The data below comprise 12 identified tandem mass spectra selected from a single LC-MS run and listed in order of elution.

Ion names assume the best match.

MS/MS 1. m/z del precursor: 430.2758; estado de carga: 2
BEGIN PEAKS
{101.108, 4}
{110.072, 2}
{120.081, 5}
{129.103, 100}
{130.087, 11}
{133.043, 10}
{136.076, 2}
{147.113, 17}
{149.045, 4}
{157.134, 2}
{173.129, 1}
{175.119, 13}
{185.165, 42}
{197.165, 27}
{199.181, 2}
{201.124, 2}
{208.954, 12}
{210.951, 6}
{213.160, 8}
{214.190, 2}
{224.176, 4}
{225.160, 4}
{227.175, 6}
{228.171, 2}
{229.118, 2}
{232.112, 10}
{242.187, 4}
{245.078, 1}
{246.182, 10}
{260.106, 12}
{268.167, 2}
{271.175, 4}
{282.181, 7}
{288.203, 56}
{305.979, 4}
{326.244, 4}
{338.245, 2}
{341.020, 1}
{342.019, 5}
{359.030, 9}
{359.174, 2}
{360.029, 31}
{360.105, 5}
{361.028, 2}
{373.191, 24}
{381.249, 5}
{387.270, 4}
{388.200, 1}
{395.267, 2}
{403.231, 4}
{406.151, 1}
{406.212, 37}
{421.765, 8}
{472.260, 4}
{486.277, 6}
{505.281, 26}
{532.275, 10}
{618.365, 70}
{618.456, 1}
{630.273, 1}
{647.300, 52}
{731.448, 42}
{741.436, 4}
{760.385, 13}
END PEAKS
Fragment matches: y1-H2O 129.103, y5 618.365, y6 731.448, y3 406.212, y4 505.281, LVC(+57.02) internal 373.191, y1 147.113, y1-NH3 130.087, y2 246.182, imm. C(cam) 133.043, precursor-NH3^2+ 421.765, ILVC(+57.02) internal 486.277, b2 242.187, LVC(+57.02)V internal 472.260, a1 101.108, b2-NH3 225.160, ILV internal 326.244, b2-H2O 224.176, b3-NH3 338.245, a2 214.190, VC(+57.02)V internal 359.174, y2-H2O 228.171, y3-H2O 388.200
What it could be:
- KILVC(+57.02)VK (confidence 99%)
Monoisotopic mass: 858.5361 Da
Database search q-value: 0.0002
Protein: Electron transfer flavoprotein small subunit (etfB1, Q188I4)
Neutral mass: 858.537 Da

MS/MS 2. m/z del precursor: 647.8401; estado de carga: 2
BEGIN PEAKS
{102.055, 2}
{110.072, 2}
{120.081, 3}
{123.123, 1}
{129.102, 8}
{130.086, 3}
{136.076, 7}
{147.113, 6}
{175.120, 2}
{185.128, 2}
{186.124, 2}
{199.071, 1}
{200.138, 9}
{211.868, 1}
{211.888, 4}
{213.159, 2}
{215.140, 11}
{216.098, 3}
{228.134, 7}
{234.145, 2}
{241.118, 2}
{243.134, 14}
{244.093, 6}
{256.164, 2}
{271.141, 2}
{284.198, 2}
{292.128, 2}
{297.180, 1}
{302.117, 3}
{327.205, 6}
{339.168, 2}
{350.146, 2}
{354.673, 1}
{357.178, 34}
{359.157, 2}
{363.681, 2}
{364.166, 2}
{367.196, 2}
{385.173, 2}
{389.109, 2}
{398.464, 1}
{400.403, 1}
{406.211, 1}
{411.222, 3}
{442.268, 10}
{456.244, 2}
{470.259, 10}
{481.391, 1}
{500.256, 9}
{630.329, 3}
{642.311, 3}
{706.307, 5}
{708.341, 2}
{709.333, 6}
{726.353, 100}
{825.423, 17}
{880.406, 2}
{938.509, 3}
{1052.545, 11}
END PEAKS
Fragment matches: y6 726.353, b3 357.178, y7 825.423, b2 243.134, a2 215.140, y9 1052.545, a4 442.268, b4 470.259, NL-CO internal 200.138, y4 500.256, NL internal 228.134, EN internal 244.093, NLV internal 327.205, y6-NH3 709.333, y8 938.509, EN-CO internal 216.098, y1 175.120, b3-H2O 339.168, ENLV internal 456.244, y6-H2O 708.341, imm. H 110.072, y6^2+ 363.681, LV internal 213.159, imm. E 102.055, y6-H2O^2+ 354.673
What it could be:
- IENLVPEHTSR (confidence 99%)
Monoisotopic mass: 1293.6677 Da
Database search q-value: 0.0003
Protein: Cd(2+)-exporting ATPase (CD630_05910, Q189D2)
Neutral mass: 1293.666 Da

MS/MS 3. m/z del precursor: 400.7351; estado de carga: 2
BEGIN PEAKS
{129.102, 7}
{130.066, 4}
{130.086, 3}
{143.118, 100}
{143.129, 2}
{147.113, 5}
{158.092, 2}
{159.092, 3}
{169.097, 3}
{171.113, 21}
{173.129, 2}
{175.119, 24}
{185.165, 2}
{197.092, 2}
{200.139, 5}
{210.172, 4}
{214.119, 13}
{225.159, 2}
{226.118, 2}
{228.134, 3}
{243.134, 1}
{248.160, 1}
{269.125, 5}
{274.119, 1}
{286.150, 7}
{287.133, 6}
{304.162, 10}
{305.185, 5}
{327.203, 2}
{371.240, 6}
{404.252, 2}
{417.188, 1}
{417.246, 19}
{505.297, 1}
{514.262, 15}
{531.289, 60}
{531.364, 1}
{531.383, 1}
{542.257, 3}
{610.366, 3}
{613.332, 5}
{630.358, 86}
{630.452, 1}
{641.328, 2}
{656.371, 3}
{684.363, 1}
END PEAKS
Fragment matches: a2 143.118, y5 630.358, y4 531.289, y1 175.119, b2 171.113, y3 417.246, y4-NH3 514.262, VN internal 214.119, y2 304.162, y2-H2O 286.150, y2-NH3 287.133, NI-CO internal 200.139, y5-NH3 613.332, NI internal 228.134, y1-NH3 158.092, IVN internal 327.203, IE internal 243.134
What it could be:
- GIVNIER (confidence 99%)
Monoisotopic mass: 799.4552 Da
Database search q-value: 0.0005
Protein: endopeptidase La (CD630_05640, Q189A7)
Neutral mass: 799.456 Da

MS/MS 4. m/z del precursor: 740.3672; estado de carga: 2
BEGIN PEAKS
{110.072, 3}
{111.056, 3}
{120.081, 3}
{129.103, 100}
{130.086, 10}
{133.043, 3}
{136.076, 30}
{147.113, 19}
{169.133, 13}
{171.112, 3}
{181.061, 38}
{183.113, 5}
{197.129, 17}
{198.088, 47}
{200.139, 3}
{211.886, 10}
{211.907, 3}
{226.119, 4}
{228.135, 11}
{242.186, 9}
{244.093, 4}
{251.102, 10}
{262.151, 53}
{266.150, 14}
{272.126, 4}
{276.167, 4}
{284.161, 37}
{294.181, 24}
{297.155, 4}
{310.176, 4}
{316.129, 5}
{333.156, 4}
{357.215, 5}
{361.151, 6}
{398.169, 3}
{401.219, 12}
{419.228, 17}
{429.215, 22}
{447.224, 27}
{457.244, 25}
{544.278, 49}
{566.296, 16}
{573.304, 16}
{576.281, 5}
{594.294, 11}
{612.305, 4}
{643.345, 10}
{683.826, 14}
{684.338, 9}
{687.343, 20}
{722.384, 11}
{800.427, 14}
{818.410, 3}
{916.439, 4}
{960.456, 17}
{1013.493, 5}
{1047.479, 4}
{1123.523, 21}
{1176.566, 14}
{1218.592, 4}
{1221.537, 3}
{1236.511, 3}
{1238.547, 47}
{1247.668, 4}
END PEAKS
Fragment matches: y2 262.151, y10 1238.547, imm. Y 136.076, y9 1123.523, y6 687.343, y8 960.456, y5 573.304, y11^2+ 683.826, y7 800.427, b2 242.186, b3 357.215, b10 1218.592, imm. C(cam) 133.043
What it could be:
- IKDYC(+57.02)INPVDSR (confidence 99%)
Monoisotopic mass: 1478.7188 Da
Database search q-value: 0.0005
Protein: Phosphoribosylformylglycinamidine synthase (purL, Q18CW3)
Neutral mass: 1478.720 Da

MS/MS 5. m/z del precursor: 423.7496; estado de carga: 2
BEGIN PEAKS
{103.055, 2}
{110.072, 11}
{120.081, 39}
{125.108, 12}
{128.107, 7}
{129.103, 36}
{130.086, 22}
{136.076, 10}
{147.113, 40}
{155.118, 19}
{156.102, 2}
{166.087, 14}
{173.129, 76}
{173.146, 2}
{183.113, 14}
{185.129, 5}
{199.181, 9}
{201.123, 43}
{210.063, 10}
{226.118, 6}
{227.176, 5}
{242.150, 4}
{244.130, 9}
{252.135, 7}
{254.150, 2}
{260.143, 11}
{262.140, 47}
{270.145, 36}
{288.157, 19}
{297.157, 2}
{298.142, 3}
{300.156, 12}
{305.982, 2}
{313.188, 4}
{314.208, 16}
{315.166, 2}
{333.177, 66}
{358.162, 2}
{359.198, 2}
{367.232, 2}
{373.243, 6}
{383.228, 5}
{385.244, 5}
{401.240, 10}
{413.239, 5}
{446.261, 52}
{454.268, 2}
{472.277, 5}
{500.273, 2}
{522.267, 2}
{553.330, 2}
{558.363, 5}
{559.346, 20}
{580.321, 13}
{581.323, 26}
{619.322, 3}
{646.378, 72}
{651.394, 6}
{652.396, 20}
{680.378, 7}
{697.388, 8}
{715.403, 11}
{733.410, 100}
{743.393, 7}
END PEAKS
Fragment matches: y7 733.410, a2 173.129, y6 646.378, y3 333.177, y4 446.261, y2 262.140, b2 201.123, y1 147.113, y1-H2O 129.103, b3-H2O 270.145, y1-NH3 130.086, y5 559.346, b3 288.157, SLL internal 314.208, b2-H2O 183.113, LAD internal 300.156, y7-H2O 715.403, b4 401.240, LL-CO internal 199.181, y2-H2O 244.130, a4 373.243, LL internal 227.176, LLAD internal 413.239, SLLA internal 385.244, LA internal 185.129, b4-H2O 383.228, y3-H2O 315.166
What it could be:
- LSSLLADK (confidence 99%)
Monoisotopic mass: 845.4858 Da
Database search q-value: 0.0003
Protein: Uncharacterized protein (CD630_19340, Q187P5)
Neutral mass: 845.485 Da

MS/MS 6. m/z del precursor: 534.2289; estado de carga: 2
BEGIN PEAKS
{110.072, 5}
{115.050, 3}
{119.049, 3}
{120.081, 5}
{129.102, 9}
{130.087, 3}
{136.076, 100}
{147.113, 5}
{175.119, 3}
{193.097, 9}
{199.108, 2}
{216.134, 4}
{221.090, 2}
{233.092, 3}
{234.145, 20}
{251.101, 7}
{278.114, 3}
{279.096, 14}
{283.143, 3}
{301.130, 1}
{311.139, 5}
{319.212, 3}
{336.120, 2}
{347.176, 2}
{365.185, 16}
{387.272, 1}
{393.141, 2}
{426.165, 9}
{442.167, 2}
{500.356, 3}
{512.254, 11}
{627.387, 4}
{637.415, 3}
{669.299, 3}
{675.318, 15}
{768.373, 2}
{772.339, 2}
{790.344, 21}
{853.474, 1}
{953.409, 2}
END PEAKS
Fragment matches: imm. Y 136.076, y6 790.344, y2 234.145, y3 365.185, y5 675.318, YD internal 279.096, y4 512.254, y1-H2O 129.102, DYF internal 426.165, GY-CO internal 193.097, YD-CO internal 251.101, y1 147.113, imm. F 120.081, YF internal 311.139, y2-H2O 216.134, y1-NH3 130.087, YF-CO internal 283.143, b3 278.114, b2 115.050, b4 393.141, y7 953.409, GY internal 221.090, y6-H2O 772.339, y3-H2O 347.176, GYD internal 336.120
What it could be:
- GGYDYFMSK (confidence 99%)
Monoisotopic mass: 1066.4430 Da
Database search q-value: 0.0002
Protein: Glutamine--fructose-6-phosphate aminotransferase [isomerizing] (glmS, Q18CK9)
Neutral mass: 1066.443 Da

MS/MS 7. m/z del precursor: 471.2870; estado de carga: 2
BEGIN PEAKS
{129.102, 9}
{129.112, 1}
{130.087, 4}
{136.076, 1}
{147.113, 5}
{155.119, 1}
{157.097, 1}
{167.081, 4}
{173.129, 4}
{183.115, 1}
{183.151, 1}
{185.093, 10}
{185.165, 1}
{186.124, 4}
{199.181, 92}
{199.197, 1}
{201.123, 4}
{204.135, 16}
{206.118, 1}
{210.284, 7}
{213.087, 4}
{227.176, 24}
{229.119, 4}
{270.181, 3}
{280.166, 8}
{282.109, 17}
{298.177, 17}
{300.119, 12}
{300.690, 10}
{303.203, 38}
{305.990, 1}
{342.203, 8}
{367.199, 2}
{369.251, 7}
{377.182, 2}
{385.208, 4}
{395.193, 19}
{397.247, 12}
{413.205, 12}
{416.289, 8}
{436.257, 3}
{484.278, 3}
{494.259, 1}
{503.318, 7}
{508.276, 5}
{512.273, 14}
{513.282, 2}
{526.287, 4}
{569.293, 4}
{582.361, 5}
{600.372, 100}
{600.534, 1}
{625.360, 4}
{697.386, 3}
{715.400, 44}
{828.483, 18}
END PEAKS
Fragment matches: y6 600.372, a2 199.181, y7 715.400, y3 303.203, b2 227.176, y8 828.483, PSI internal 298.177, DPS-H2O internal 282.109, y2 204.135, LDPS internal 413.205, PSIV internal 397.247, DPS internal 300.119, y6^2+ 300.690, PS internal 185.093, y1-H2O 129.102, PSI-H2O internal 280.166, b3 342.203, y4 416.289, y5 503.318, y6-H2O 582.361, y1 147.113, b5-H2O 508.276, LD internal 229.119, SI internal 201.123, b5 526.287, SI-CO internal 173.129, PS-H2O internal 167.081, DP internal 213.087, y1-NH3 130.087, y2-H2O 186.124, y7-H2O 697.386, IVG internal 270.181, VG internal 157.097, SI-H2O internal 183.115
What it could be:
- ILDPSIVGK (confidence 99%)
Monoisotopic mass: 940.5593 Da
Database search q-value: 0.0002
Protein: ATP synthase subunit beta (atpD, Q180W5)
Neutral mass: 940.559 Da

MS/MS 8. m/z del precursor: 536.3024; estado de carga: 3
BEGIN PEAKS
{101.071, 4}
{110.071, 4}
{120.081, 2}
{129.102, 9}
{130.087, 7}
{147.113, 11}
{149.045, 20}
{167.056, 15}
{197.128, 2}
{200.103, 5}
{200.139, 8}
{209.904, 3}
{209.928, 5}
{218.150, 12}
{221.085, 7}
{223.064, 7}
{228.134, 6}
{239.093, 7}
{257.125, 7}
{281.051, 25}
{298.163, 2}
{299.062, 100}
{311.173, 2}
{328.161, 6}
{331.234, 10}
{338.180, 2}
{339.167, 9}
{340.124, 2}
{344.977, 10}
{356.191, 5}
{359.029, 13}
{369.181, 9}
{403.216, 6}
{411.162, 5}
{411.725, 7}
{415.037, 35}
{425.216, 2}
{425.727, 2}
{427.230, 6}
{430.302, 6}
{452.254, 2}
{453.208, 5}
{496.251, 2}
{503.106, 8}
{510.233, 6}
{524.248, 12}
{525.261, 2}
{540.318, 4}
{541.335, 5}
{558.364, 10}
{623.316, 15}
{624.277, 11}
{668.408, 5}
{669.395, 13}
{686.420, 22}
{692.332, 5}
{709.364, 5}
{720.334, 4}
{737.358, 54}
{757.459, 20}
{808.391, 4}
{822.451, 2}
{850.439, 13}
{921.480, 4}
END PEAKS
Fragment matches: b7 737.358, y6 686.420, y7 757.459, b6 623.316, y6-NH3 669.395, b8 850.439, y2 218.150, b5 524.248, y1 147.113, y3 331.234, y5 558.364, b7^2+ 369.181, y1-H2O 129.102, y2-H2O 200.139, y1-NH3 130.087, NIAQ internal 427.230, y4 430.302, AQQ internal 328.161, QQV internal 356.191, SDHA internal 411.162, y5-NH3 541.335, a7 709.364, b4 453.208, imm. Q 101.071, imm. H 110.071, b7-NH3 720.334, b9 921.480, SDH internal 340.124, b8^2+ 425.727, a5 496.251, a8 822.451, a4 425.216
What it could be:
- ISDHAVNIAQQVIAK (confidence 99%)
Monoisotopic mass: 1605.8839 Da
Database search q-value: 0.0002
Protein: Sodium:phosphate symporter (CD630_32860, Q180D0)
Neutral mass: 1605.885 Da

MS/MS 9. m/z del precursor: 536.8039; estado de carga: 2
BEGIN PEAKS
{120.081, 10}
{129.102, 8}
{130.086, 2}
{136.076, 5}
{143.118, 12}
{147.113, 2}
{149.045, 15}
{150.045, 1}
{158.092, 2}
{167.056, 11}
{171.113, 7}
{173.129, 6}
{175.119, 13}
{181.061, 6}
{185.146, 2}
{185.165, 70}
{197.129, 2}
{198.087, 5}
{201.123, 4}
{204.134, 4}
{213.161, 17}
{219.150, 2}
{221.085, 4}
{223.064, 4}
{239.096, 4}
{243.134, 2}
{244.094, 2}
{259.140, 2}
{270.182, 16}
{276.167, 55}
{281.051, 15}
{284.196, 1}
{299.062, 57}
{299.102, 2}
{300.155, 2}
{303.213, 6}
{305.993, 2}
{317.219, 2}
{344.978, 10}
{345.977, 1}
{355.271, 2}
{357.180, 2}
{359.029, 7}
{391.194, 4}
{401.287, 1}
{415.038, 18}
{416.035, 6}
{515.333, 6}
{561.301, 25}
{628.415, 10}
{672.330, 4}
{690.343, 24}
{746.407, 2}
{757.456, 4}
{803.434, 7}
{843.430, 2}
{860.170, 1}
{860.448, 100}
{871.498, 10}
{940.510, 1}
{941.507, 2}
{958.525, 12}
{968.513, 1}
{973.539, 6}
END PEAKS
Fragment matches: y8 860.448, a2 185.165, y2 276.167, y5 561.301, y6 690.343, b2 213.161, b3 270.182, y1 175.119, IG-CO internal 143.118, IG internal 171.113, y7 803.434, y9 973.539, y3 391.194, y6-H2O 672.330, y8-NH3 843.430, GLE internal 300.155, y1-NH3 158.092, GLEG internal 357.180, LE internal 243.134, y2-NH3 259.140, IGL internal 284.196
What it could be:
- VIGLEGIDTR (confidence 99%)
Monoisotopic mass: 1071.5924 Da
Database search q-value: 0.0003
Neutral mass: 1071.593 Da

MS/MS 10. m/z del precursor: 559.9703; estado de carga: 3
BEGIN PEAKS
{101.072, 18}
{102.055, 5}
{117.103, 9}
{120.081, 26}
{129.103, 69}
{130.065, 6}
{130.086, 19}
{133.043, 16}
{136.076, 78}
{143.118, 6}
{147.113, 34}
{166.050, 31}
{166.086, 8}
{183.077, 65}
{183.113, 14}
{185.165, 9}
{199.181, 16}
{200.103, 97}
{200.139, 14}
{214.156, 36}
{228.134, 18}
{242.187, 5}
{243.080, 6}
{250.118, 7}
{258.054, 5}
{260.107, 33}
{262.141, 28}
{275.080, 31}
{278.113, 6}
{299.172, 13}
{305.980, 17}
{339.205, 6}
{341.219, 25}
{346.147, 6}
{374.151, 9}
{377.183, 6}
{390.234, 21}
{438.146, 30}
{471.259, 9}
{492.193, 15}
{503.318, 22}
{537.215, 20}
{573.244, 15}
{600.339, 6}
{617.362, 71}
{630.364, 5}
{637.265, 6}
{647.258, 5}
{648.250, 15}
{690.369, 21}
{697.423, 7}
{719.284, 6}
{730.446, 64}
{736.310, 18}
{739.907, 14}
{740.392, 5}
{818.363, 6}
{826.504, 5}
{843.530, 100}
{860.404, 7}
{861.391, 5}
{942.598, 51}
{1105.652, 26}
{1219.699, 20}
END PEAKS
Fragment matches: y7 843.530, b2 200.103, imm. Y 136.076, y5 617.362, y1-H2O 129.103, b2-NH3 183.077, y6 730.446, y8 942.598, y1 147.113, VC(+57.02) internal 260.107, C(+57.02)N internal 275.080, C(+57.02)NY internal 438.146, y2 262.141, y9 1105.652, LIN internal 341.219, y4 503.318, y3 390.234, y11^2+ 690.369, y10 1219.699, VC(+57.02)NY internal 537.215, y1-NH3 130.086, imm. Q 101.072, b6 736.310, QV internal 228.134, imm. C(cam) 133.043, b5 573.244, y12^2+ 739.907, QV-CO internal 200.139, b3 299.172, VC(+57.02)N internal 374.151, NLKD internal 471.259, NY-CO internal 250.118, y5-NH3 600.339, NY internal 278.113, NYV internal 377.183, b6-NH3 719.284, y7-NH3 826.504, LK internal 242.187
What it could be:
- AQVC(+57.02)NYVLINLKDK (confidence 99%)
Monoisotopic mass: 1676.8920 Da
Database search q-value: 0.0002
Protein: Thiamine biosynthesis protein ThiF (thiF, Q186R2)
Neutral mass: 1676.889 Da

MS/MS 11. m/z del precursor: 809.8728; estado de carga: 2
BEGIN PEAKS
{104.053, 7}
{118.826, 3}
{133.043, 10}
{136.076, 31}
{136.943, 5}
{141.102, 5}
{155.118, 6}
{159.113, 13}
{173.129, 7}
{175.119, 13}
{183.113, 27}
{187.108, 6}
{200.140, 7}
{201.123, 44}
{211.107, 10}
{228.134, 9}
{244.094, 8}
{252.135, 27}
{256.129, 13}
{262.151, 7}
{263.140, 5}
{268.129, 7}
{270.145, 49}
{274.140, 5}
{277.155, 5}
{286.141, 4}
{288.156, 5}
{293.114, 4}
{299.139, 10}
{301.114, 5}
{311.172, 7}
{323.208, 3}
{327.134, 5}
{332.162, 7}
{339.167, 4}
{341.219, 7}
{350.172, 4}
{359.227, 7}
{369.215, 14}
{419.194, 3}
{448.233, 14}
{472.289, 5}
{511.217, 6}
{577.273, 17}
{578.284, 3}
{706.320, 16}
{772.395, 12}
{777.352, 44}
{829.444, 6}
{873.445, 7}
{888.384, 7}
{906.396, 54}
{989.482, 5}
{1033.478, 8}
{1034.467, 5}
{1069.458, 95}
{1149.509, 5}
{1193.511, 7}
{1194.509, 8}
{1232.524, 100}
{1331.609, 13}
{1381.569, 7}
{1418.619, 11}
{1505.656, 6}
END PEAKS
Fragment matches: y9 1232.524, y8 1069.458, y7 906.396, b3-H2O 270.145, b2 201.123, y6 777.352, imm. Y 136.076, b2-H2O 183.113, y4 577.273, y5 706.320, b4-H2O 369.215, y3 448.233, y1 175.119, SSV-H2O internal 256.129, SV-CO internal 159.113, y11 1418.619, YY-CO internal 299.139, y7-H2O 888.384, SVY-H2O internal 332.162, a2 173.129, y2 262.151, y12 1505.656, SV internal 187.108, b3 288.156, YY internal 327.134, VY internal 263.140, SSV internal 274.140, YE internal 293.114, SVY internal 350.172
What it could be:
- LSSVYYEAEEWSR (confidence 99%)
Monoisotopic mass: 1617.7311 Da
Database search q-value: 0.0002
Protein: Uridine kinase (CD630_05570, Q189A1)
Neutral mass: 1617.731 Da

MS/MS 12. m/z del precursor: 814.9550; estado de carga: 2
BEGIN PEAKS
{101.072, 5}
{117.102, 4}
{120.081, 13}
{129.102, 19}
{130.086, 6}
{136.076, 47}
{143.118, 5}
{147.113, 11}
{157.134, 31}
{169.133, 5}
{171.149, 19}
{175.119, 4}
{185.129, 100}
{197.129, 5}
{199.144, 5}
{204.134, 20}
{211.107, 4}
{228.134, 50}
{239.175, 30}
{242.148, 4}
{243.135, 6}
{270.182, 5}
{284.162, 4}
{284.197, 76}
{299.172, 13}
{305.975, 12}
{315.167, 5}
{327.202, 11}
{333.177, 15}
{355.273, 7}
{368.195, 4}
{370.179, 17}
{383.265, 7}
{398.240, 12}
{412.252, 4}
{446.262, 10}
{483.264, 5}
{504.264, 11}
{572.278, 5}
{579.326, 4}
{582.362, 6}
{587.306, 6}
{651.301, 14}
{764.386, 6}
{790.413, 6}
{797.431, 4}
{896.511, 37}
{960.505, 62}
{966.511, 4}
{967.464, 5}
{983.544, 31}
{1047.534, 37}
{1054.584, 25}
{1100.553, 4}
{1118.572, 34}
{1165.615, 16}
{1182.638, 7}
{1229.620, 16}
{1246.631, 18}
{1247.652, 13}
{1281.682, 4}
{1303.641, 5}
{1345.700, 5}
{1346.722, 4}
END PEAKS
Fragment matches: b2 185.129, b3 284.197, y8 960.505, VQ internal 228.134, y8-CH4SO 896.511, y9 1047.534, y10 1118.572, y9-CH4SO 983.544, a2 157.134, y1-H2O 129.102, VV-CO internal 171.149, y11 1246.631, y11-NH3 1229.620, y5 651.301, VQA internal 299.172, AVVQ internal 398.240, y1 147.113, y4 504.264, VVQ internal 327.202, b4 383.265, a4 355.273, y11-CH4SO 1182.638, y6 764.386, b6 582.362, LE internal 243.135, y1-NH3 130.086, y5-CH4SO 587.306, y12 1345.700, PVIM(+15.99)D internal 572.278, VV internal 199.144, PV internal 197.129, AVV internal 270.182, imm. Q 101.072, PV-CO internal 169.133, SPV internal 284.162, y10-H2O 1100.553
What it could be:
- IAVVQASPVIM(+15.99)DLEK (confidence 90%)
Monoisotopic mass: 1627.8855 Da
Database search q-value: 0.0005
Protein: Nitrilase (Carbon-nitrogen hydrolase) (CD630_28420, Q183S8)
Neutral mass: 1627.895 Da

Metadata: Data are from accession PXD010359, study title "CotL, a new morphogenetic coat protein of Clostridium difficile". Organism of origin: Clostridioides difficile 630. Cleavage enzyme: trypsin. Recorded with HCD fragmentation (instrument: Q Exactive HF).